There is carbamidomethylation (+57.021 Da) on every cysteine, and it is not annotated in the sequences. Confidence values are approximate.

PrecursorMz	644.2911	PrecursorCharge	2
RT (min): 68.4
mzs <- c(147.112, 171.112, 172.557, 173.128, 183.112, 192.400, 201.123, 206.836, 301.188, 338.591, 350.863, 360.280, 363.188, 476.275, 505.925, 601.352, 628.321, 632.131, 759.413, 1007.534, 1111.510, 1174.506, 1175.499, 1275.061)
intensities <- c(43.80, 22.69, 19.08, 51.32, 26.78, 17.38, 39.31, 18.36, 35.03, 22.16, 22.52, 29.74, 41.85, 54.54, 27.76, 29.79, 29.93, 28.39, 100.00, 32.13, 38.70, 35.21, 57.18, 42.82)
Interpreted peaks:
y(1): 147.11
y(3): 363.19
y(4): 476.28
y(10): 1174.51
b(2): 201.12
b(2)-H2O: 183.11
a(2): 173.13
Peptide: ISDDM[Oxidation]AYLTDK
Confidence: 99%
Also possible: nothing close
Modified residues: oxidation on M5; Formula: C54H86N12O22S; Calculated monoisotopic mass: 1286.5700 Da; Precursor mass error: -1.9 ppm; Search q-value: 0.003; Source protein: Organic solvent ABC transporter substrate-binding protein (B9G79_00645, A0A1Z3N3Y3); Protein positions: 206-216; Observed mass: 1286.568 Da; Order not shown by the fragments: D3-Y7, T9-D10

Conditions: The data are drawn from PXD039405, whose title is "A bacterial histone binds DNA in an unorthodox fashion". Sample details: organism: Bdellovibrio bacteriovorus; material: cells; extract: whole cell extract; method: Q Exactive, HCD, 120 min gradient. Protease for the digest: trypsin. Precursors were fragmented using HCD.